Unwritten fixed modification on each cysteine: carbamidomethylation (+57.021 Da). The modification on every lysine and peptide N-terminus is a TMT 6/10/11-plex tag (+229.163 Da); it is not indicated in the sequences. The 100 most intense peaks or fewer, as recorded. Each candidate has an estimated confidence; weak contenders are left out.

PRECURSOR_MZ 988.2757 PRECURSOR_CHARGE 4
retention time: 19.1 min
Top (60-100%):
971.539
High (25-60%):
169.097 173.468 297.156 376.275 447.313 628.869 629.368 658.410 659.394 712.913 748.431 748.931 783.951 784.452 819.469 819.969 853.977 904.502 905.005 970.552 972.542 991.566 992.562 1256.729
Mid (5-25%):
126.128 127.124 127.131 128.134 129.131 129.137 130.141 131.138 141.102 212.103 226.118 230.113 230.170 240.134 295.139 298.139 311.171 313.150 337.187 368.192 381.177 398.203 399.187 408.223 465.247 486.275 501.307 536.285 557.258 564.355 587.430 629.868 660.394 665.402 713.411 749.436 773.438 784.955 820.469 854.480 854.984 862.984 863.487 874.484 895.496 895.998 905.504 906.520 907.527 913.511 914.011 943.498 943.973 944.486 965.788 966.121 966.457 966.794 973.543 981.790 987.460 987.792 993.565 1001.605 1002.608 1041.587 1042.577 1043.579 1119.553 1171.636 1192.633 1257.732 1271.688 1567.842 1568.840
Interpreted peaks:
y7+ 971.539
b12++ 783.951
y4+ 659.394
b11++ 748.431
b15-H2O++ M+1 905.005
b13++ 819.469
b15-H2O++ 904.502
b13++ M+1 819.969
b8++ 628.869
b10++ 712.913
b8+ 1256.729
b12++ M+1 784.452
b11++ M+1 748.931
y7+ M+1 972.542
y2+ 447.313
int AP 169.097
b8++ M+1 629.368
y1+ 376.275
b14-H2O++ 853.977
int PAQ 297.156
b5+ 1001.605
y8+ 1042.577
b8+ M+1 1257.732
tag ion 230.170
b1+ 587.430
b10++ M+1 713.411
int PAE 298.139
b14-H2O++ M+1 854.480
b15++ 913.511
b15-H2O++ M+2 905.504
b12++ M+2 784.955
tag reporter 126.128
y4+ M+1 660.394
b11++ M+2 749.436
b14++ M+1 863.487
b15++ M+1 914.011
tag reporter 131.138
y8+ M+1 1043.579
b13++ M+2 820.469
int TPAE 399.187
int AP-CO 141.102
tag reporter 127.124
tag reporter 130.141
int PAETAS 557.258
tag reporter 127.131
int PTN 313.150
y10+ 1271.688
b5+ M+1 1002.608
tag reporter 129.137
b14++ 862.984
tag reporter 128.134
int PTN-H2O 295.139
tag reporter 129.131
b5++ 501.307
y13+ M+1 1568.840
int APA 240.134
y7+ M+2 973.543
y13+ 1567.842
y5+ 773.438
b14-H2O++ M+2 854.984
int NP 212.103
int APAA 311.171
y7++ 486.275
int PAQT 398.203
y6+ 874.484
int QT 230.113
b8++ M+2 629.868
Assignment: KPSTEPSAPAAAASTPAETASPAQTQAPTNPN[Deamidated]AK picked at isotope +1 (0.85)
PTMs: deamidation on N32 | Chemical formula: C161[13C]12H281N42[15N]3O59 | Calculated monoisotopic mass: 3948.0685 Da | Backbone bonds with an ion: 18 of 33 | Protein: Eukaryotic translation initiation factor 2A (CTHT_0017410, G0S2J1) | Location: 591-624 | Taxon: Chaetomium thermophilum | Neutral mass: 3949.074 Da (M+1 peak) | Order taken from the database: P2-E5, P6-A8, P9-A10, P16-S21, P22-Q24, T25-Q26, P31-N32

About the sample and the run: Material from Thermochaetoides thermophila was analysed. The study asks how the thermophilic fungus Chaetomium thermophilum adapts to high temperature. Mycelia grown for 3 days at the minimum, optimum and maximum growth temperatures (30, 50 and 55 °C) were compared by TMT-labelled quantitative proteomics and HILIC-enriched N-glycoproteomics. Sample conditions: strain: CGMCC 3.17990; material: mycelium; medium: CCM medium; time: 3 days growth; temperature: 30, 50 and 55 °C mixed in one TMT set; fraction: 1. Peptides were produced with trypsin as the protease. Instrument used: Q Exactive Plus. Fragmentation used: HCD.